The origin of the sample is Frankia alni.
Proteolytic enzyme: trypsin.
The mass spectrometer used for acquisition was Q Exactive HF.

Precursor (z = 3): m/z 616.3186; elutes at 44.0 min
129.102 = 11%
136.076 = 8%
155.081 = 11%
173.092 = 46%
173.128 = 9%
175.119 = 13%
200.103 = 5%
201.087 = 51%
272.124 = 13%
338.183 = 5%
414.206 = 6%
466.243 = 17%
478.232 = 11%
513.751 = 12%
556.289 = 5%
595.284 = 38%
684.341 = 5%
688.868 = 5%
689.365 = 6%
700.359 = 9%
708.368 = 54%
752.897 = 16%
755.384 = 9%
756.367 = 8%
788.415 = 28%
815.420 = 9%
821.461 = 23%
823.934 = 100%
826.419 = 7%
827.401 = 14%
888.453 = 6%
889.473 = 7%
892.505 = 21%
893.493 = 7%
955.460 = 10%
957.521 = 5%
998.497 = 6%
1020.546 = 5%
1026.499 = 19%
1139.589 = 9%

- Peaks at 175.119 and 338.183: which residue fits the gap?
  A difference of 163.064 is observed; it matches tyrosine (Y), residue mass 163.063.

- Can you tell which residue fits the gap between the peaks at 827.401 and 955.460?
  Here the gap is 128.059, a match for glutamine (Q) with its residue mass of 128.059.

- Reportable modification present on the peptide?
  No, there is none to report.

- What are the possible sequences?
  AEAAQREAQALLEQYR [99%]

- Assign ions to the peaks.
  y14++ (823.934) | y5+ (708.368) | b2+ (201.087) | a2+ (173.092) | y4+ (595.284) | y13++ (788.415) | y6+ (821.461) | b10+ (1026.499) | y3+ (466.243) | y12++ (752.897) | b8+ (827.401) | b3+ (272.124) | y1+ (175.119) | b10++ (513.751) | b9++ (478.232) | b9+ (955.460) | b14++ (755.384) | b11+ (1139.589) | y14-NH3++ (815.420) | immonium Y (136.076) | b7+ (756.367) | y11++ isotope (689.365) | a10+ (998.497) | y15++ (888.453) | b8++ (414.206) | y2+ (338.183) | y11++ (688.868) | internal AQ (200.103) | y8+ (1020.546)

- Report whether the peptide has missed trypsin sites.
  Missed sites: 1, after R6.

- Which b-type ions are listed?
  b2, b3, b7, b8, b9, b10, b11 and b14.

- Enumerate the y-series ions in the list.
  y1, y2, y3, y4, y5, y6, y8, y11, y12, y13, y14 and y15.